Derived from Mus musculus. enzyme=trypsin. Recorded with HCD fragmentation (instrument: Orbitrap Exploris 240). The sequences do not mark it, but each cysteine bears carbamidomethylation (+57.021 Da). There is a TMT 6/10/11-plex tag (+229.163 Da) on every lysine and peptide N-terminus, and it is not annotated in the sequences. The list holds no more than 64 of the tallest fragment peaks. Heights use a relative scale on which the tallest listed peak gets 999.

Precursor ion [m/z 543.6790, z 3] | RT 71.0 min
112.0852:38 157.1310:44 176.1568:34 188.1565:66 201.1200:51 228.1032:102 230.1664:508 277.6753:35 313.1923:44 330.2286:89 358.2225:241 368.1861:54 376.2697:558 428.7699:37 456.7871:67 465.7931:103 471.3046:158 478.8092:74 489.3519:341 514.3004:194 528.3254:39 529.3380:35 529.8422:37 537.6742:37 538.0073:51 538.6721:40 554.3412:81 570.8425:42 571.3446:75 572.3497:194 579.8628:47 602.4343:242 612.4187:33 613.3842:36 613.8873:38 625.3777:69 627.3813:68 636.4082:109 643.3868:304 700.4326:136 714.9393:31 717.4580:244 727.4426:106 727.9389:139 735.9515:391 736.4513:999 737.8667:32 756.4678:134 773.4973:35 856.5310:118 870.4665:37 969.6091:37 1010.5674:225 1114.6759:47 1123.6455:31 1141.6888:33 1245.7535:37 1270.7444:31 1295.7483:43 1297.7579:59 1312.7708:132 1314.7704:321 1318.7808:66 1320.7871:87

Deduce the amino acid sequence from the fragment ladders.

The precursor at m/z 543.6790 with charge 3+ has a neutral mass of 1628.015 Da.

y ladder as read from the C-terminus, with water plus a proton (19.018) as the base:
y1 376.2697: +357.2519 = K(+229.16)
y2 489.3519: +113.0822 = L/I
y3 602.4343: +113.0824 = L/I
y4 717.4580: +115.0237 = D
Delta mass, final y ion to intact peptide (MH+): 911.56 = an unread stretch

b series | from N-terminus | start H+ (1.007):
b1 358.2225: +357.2152 = Q with the terminal +229.16
b2 471.3046: +113.0821 = L/I
b3 572.3497: +101.0451 = T
b4 643.3868: +71.0371 = A
b5 756.4678: +113.0810 = L/I

Given the precursor mass, the b ion at 756.4678 and the y ion at 717.4580 break bonds that are 156.10 apart: R

Answer: the peptide is QLTALRDLIK, with calculated mass 1628.039 Da. The ladders do not distinguish L from I.

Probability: 99%
Explained peaks:
112.0852,Imm-R-NH3
230.1664,tag ion
330.2286,a1
358.2225,b1
376.2697,y1
428.7699,y5-NH3++
456.7871,b6++
471.3046,b2
489.3519,y2
514.3004,b7++
529.3380,y7++
529.8422,y7++ 13C
537.6742,p-H2O+++
538.0073,p-NH3+++
554.3412,b3-H2O
570.8425,b8++
572.3497,b3
579.8628,y8++
602.4343,y3
625.3777,b4-H2O
627.3813,b9++
636.4082,y9++
643.3868,b4
700.4326,y4-NH3
717.4580,y4
756.4678,b5
856.5310,y5-NH3
969.6091,y6-NH3
1010.5674,b7-NH3
1123.6455,b8-NH3
1141.6888,y8-NH3